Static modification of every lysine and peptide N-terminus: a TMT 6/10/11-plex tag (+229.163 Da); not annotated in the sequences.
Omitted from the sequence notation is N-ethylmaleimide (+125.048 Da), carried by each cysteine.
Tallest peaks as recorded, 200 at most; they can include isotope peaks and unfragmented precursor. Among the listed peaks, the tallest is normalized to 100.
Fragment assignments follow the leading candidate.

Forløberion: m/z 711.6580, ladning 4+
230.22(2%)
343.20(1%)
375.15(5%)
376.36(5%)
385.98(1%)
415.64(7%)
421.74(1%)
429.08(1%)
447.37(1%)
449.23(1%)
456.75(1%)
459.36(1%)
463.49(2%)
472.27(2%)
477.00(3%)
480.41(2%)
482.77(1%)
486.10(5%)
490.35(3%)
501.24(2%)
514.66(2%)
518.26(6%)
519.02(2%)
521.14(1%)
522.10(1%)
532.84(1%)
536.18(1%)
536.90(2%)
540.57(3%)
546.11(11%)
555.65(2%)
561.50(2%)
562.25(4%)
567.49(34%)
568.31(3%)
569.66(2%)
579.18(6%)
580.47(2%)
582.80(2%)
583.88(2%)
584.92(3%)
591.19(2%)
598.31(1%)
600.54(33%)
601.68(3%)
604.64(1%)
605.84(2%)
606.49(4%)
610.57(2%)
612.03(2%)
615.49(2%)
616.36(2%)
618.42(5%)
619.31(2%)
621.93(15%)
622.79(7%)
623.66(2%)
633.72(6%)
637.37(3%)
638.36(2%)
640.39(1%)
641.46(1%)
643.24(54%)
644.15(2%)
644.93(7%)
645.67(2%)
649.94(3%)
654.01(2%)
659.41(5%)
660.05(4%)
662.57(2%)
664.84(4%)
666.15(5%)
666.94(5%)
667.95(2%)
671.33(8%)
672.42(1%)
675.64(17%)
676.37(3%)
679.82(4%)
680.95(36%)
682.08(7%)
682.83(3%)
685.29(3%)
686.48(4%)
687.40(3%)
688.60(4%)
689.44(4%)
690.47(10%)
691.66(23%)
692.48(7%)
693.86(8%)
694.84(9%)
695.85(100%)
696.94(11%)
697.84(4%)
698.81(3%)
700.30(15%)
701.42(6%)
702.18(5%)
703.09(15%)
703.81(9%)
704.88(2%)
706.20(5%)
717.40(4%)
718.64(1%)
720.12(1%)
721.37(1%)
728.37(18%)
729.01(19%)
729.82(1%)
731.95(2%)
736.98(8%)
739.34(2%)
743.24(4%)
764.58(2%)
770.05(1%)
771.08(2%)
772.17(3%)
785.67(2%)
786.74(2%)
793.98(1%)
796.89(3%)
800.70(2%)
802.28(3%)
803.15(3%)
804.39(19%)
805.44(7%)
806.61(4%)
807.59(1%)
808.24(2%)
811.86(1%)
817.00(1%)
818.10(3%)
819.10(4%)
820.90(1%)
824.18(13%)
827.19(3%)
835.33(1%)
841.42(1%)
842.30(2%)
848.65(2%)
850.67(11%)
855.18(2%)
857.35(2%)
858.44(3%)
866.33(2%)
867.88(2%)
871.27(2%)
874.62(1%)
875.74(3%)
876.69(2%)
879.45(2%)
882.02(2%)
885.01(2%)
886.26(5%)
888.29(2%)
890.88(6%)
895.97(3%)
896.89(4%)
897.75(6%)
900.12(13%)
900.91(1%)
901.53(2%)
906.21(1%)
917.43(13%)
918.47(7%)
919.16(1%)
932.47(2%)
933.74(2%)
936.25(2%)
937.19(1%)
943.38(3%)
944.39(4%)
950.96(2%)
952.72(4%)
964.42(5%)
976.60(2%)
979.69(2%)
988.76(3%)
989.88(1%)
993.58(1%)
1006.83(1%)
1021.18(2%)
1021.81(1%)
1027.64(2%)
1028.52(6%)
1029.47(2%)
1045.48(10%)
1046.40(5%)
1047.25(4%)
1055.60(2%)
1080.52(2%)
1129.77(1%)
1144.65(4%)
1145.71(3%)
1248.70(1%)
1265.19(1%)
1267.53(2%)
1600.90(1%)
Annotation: y3 at 375.15, y4 at 490.35, y6 at 717.40, y7 at 804.39, y8 at 917.43, y9 at 1045.48, y10 at 1144.65, y12²⁺ at 694.84, y16³⁺ at 695.85, b9²⁺ at 850.67, b9³⁺ at 567.49, b10²⁺ at 900.12, b10³⁺ at 600.54, b11³⁺ at 643.24, b12³⁺ at 680.95, b16³⁺ at 824.18, y6-NH3 at 700.30, b13-H2O³⁺ at 703.81, b7²⁺ or y17-H2O³⁺ at 728.37, y6-NH3 iso1 at 701.42, y7 iso1 at 805.44, y8 iso1 at 918.47, y9 iso1 at 1046.40, y10 iso1 at 1145.71
Leading candidate: KGNKEPNPM[Oxidation]VQLSVQDVTR
How sure: near certain
Precursor error: +3.0 ppm
Backbone bonds with an ion: 9 of 18
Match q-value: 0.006
Protein match: Extended synaptotagmin-1 (Esyt1, Q3U7R1)
Taxon: Mus musculus
Neutral mass: 2842.603 Da
Order taken from the database: K1-N3, K4-N7, P8-M9, V14-Q15, V17-R19

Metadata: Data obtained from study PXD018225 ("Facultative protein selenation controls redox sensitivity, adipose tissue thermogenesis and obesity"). Sample from Mus musculus. The peptides come from proteins digested with trypsin. Instrument used: LTQ Orbitrap Velos. Fragmentation used: CID. Fragment m/z values are accurate only to about 0.5.